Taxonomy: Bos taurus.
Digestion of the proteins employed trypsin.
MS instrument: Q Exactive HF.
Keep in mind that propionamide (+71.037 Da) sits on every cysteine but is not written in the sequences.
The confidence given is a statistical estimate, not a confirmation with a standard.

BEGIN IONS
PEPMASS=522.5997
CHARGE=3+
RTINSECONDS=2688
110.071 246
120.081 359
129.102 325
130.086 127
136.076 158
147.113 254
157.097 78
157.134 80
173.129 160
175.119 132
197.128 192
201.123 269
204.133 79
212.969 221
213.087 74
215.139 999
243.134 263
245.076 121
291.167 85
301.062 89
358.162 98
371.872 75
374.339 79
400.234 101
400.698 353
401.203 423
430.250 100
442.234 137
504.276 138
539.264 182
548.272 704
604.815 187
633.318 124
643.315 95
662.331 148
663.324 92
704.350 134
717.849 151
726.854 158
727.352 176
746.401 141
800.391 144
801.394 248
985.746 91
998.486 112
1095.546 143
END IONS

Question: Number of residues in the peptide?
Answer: 14 residues long.

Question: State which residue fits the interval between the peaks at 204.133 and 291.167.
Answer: The spacing comes out at 87.034. That corresponds to serine (S), residue mass 87.032.

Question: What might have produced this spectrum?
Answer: IEDLPDHIEVNSGK
Probability correct: 99%

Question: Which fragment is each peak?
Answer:
ion	m/z
imm(H)	110.071
y1-H2O	129.102
y1-NH3	130.086
y1	147.113
y2	204.133
int PD	213.087
a2	215.139
b2	243.134
int ED	245.076
y3	291.167
b3	358.162
y8^2	442.234
y5	504.276
y10-H2O^2	539.264
y10^2	548.272
y11^2	604.815
y6	633.318
y12^2	662.331
y13-H2O^2	717.849
y13^2	726.854
y13^2 iso1	727.352
y7	746.401
y9	998.486
y10	1095.546

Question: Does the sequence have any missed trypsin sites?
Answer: Missed sites: 0.

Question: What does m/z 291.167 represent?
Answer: m/z 291.167 represents y3, namely the last 3 residues (SGK), charge 1+.

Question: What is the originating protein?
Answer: Angiopoietin-1 receptor (TEK, Q06807), residues 352 to 365.

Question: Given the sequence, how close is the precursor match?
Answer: Theoretical m/z 522.5984; mass error +2.5 ppm.